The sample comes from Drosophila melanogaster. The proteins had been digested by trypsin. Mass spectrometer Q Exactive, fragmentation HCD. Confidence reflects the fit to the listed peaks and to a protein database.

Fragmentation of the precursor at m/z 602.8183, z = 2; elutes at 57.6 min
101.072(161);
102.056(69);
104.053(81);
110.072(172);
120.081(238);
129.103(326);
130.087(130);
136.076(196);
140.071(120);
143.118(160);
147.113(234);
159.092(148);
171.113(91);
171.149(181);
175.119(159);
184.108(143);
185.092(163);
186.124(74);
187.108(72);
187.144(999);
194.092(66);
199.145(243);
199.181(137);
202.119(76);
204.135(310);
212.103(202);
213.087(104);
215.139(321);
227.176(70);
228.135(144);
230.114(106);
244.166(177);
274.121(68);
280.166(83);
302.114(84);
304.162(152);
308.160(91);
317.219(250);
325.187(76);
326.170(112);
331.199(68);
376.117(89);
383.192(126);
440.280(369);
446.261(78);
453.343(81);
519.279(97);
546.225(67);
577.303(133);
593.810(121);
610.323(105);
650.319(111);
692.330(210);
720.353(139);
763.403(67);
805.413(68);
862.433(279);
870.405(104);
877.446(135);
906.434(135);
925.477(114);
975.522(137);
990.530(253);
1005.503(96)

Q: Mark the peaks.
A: 147.113 y1+ | 204.135 y2+ | 317.219 y3+ | 446.261 y4+ | 577.303 y5+ | 692.330 y6+ | 805.413 y7+ | 862.433 y8+ | 975.522 y9+ | 230.114 b2+ | 129.103 y1-H2O+ | 130.087 y1-NH3+ | 186.124 y2-H2O+ | 187.108 y2-NH3+ | 212.103 b2-H2O+ | 213.087 b2-NH3+ | 325.187 b3-H2O+ | 326.170 b3-NH3+ | 383.192 b4-NH3+ | 610.323 b6-H2O+ | 870.405 b8-H2O+ | 101.072 a1+ | 202.119 a2+ | 593.810 p-H2O++ | 376.117 internal DME | 102.056 immonium E | 104.053 immonium M

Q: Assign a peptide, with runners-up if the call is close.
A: QTLGLDMELGK
Probability correct: 99%
Next best: none

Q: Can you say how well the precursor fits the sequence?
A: The calculated m/z is 602.8157, so the error is +4.2 ppm.

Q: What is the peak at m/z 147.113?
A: The m/z 147.113 peak is y1+, meaning the last residue (K), charge 1+.

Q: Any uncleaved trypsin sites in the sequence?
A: None present.

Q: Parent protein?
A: T-complex protein 1 subunit beta (CCT2, Q9W392), residues 474 to 484.